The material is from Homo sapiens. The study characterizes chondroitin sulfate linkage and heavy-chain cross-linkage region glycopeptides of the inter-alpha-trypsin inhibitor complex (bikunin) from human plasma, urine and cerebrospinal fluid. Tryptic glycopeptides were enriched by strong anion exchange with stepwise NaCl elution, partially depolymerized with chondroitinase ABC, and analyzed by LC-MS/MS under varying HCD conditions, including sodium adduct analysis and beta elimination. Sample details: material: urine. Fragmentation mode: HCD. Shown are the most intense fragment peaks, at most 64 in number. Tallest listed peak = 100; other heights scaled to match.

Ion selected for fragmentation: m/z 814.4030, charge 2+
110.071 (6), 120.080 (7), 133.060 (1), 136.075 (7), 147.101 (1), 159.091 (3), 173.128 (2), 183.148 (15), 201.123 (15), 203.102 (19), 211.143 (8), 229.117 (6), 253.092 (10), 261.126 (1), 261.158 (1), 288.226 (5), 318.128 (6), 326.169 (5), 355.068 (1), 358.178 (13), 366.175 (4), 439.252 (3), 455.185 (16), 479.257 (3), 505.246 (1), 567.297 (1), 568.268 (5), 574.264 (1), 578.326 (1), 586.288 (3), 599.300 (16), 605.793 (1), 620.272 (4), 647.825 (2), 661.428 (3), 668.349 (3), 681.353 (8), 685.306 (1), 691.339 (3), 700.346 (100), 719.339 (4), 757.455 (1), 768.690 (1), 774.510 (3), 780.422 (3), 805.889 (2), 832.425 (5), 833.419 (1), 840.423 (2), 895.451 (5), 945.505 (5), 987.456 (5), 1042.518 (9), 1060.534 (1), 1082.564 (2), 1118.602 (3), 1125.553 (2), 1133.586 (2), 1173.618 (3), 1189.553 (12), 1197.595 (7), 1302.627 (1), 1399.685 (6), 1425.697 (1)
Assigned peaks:
110.071 imm. H
120.080 imm. F
183.148 internal-LP-CO
201.123 a2
203.102 y2
211.143 internal-LP
229.117 b2
253.092 internal-HD
261.126 internal-IM[Oxidation]
318.128 y3
326.169 b3
358.178 internal-PIM[Oxidation]
366.175 internal-IHD
439.252 b4
455.185 y4
479.257 internal-LIHD
505.246 internal-PIM[Oxidation]F
568.268 y5
586.288 b5
620.272 internal-PIM[Oxidation]FD
668.349 y12-CH4SO²⁺
681.353 y6
691.339 y12-H2O²⁺
700.346 y12²⁺
719.339 internal-PIM[Oxidation]FDV
780.422 y7
805.889 precursor-NH3²⁺
895.451 y8
1042.518 y9
1060.534 b9
1125.553 y10-CH4SO
1173.618 b10
1189.553 y10
1302.627 y11
1399.685 y12
1425.697 b12
Sequences that fit:
1. DLPIM[Oxidation]FDVLIHDPS, 99%
Modifications: oxidation on M5; Mass error: -3.0 ppm; Share of listed intensity explained: 78%; Bond coverage: 11 of 13; Protein match: Transmembrane glycoprotein NMB (GPNMB, Q14956); Position in protein: 258-271; Measured neutral mass: 1626.791 Da; Residues whose order the peaks leave open: D1-L2, P13-S14